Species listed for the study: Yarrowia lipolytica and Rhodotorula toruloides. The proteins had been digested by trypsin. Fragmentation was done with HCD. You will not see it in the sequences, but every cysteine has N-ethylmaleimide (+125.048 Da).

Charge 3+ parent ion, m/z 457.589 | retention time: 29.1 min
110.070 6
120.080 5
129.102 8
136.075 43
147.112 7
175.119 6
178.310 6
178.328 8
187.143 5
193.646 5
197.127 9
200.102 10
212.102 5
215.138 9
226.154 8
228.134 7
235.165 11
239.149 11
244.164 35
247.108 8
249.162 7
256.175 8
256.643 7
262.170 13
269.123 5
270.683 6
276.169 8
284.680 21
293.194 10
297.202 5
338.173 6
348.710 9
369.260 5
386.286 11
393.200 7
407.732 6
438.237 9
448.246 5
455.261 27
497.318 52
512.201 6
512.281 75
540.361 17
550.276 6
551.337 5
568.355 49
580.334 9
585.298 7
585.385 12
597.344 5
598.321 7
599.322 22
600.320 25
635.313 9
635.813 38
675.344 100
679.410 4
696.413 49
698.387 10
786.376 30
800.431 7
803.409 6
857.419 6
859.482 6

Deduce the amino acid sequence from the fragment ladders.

The precursor, m/z 457.589 with charge state 3+, has neutral mass 1369.745 Da.

The y ladder begins at 19.018 (water plus a proton) and is read from the C-terminus:
y1 147.112: +128.094 = K
y2 244.164: +97.052 = P
y4 455.261: +211.097 = a mass that would fit N + P
y5 512.281: +57.020 = G
y6 675.344: +163.063 = Y
y7 803.409: +128.065 = Q
What is left from the last y ion to MH+: 567.34 = a gap that this step does not resolve

Starting from a proton (1.007), the b series reads from the N-terminus:
b2 256.175: +255.168 = a mass that would fit R + V
b3 369.260: +113.085 = L/I
b4 497.318: +128.058 = Q
b5 568.355: +71.037 = A
b6 696.413: +128.058 = Q
b7 859.482: +163.069 = Y

So far the sequence reads [gap 255.168]LQAQYG[gap 211.097]PK, with masses in place of the unread parts. Mass does not tell L from I, so L stands for either.

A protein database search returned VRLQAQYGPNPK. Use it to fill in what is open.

VR weighs 255.170, for the gap of 255.168.
PN weighs 211.096, for the gap of 211.097.
Whole peptide: calculated 1369.747 Da, measured 1369.745.

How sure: high
Marked peaks:
ion	m/z
y1	147.112
y2	244.164
y4	455.261
y4++	228.134
y5	512.281
y5++	256.643
y6	675.344
y6++	338.173
y7	803.409
b2	256.175
b3	369.260
b4	497.318
b4++	249.162
b5	568.355
b5++	284.680
b6	696.413
b6++	348.710
b7	859.482
y1-H2O	129.102
y2-H2O	226.154
y4-NH3	438.237
y7-NH3	786.376
y8-NH3	857.419
b2-NH3	239.149
b2-NH3++	120.080
b5-NH3++	276.169
a5	540.361
int QA	200.102
int PN	212.102
int GPN	269.123
imm Y	136.075